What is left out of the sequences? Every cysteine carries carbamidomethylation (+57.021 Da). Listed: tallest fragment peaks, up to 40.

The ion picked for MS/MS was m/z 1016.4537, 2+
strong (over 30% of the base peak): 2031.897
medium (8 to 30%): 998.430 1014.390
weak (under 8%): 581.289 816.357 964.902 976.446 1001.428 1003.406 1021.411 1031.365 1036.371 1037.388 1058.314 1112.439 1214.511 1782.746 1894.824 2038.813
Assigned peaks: 1112.439 (y9) | 1894.824 (y16) | 581.289 (b5) | 1782.746 (b15-H2O) | 2031.897 (precursor)
Suggested sequence: HLGCLPLEQCHCTHGGR (confidence 0.60); else something else (confidence 0.40)

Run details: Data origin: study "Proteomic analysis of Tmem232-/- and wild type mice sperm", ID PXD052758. The sample was sourced from Mus musculus. The sample: material: sperm from caudal epididymis; time: 8 weeks old; multiplexed genotypes: Tmem232 knockout and wild type. Protease: trypsin. Measurements were performed with timsTOF Pro as the instrument. The software merged each recognised isotope cluster into one peak at charge 1.